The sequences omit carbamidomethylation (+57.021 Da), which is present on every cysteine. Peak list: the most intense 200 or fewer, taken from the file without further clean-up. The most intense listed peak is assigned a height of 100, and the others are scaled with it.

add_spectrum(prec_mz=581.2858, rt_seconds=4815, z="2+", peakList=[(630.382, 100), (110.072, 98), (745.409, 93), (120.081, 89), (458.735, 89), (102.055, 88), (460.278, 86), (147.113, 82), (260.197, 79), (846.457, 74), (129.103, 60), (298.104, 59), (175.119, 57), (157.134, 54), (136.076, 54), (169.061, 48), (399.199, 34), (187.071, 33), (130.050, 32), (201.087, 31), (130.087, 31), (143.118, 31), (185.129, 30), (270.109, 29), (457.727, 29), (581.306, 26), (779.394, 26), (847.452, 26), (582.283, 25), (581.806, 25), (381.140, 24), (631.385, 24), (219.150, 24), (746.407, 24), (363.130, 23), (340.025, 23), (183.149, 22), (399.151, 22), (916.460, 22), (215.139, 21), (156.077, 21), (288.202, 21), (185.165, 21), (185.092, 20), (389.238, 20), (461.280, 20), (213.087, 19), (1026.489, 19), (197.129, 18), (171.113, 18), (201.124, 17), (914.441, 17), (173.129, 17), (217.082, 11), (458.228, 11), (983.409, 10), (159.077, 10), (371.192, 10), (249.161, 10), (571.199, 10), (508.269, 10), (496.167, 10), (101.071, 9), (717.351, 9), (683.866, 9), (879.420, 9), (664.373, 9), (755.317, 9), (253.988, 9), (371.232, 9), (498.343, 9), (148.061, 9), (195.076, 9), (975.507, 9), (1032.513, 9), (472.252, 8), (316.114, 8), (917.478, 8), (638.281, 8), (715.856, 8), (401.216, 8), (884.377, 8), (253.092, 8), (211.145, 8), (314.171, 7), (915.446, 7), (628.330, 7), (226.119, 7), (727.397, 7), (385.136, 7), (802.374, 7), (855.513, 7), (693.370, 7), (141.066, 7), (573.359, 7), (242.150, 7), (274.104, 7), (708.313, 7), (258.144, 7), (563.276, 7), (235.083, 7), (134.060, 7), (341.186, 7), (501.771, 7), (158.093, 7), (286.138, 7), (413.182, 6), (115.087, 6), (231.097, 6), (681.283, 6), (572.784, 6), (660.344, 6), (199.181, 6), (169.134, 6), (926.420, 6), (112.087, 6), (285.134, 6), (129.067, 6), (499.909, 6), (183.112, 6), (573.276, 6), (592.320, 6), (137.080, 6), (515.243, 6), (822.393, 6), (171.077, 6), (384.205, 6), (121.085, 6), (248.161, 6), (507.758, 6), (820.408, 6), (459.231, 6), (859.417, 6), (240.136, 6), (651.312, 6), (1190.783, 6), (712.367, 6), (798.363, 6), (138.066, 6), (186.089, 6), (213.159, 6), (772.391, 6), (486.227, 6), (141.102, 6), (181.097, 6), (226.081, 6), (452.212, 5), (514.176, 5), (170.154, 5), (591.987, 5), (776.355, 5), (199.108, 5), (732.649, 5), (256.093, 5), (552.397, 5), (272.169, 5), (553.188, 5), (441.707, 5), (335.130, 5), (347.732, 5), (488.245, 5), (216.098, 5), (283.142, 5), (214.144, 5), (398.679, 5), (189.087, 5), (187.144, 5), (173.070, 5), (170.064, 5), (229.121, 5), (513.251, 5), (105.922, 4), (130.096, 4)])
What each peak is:
* 147.113 = y1
* 260.197 = y2
* 389.238 = y3
* 460.278 = y4
* 573.359 = y5
* 630.382 = y6
* 745.409 = y7
* 846.457 = y8
* 975.507 = y9
* 1032.513 = y10
* 187.071 = b2
* 316.114 = b3
* 129.103 = y1-H2O
* 130.087 = y1-NH3
* 371.232 = y3-H2O
* 727.397 = y7-H2O
* 507.758 = y10-H2O^2
* 169.061 = b2-H2O
* 298.104 = b3-H2O
* 399.151 = b4-H2O
* 514.176 = b5-H2O
* 571.199 = b6-H2O
* 755.317 = b8-H2O
* 102.055 = a1
* 159.077 = a2
* 242.150 = int GIA
* 256.093 = int TDG-H2O
* 274.104 = int TDG
* 286.138 = int DGI
* 314.171 = int IAE
* 371.192 = int GIAE
* 170.064 = b2-H2O isotope
* 461.280 = y4 isotope
* 631.385 = y6 isotope
* 746.407 = y7 isotope
Possible sequences:
#1 EGETDGIAELK	99%
Chemical formula: C48H80N12O21; Calculated mass: 1160.5561 Da; Error: +0.8 ppm; Matched intensity: 37%; Precursor neutral mass: 1160.557 Da; Residues the ladder does not order: none

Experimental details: Sample: Homo sapiens. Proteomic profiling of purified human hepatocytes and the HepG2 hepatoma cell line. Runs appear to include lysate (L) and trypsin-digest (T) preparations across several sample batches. Sample conditions: method: Q Exactive, LC-MS/MS. The protease here was trypsin. The spectra were recorded with HCD fragmentation.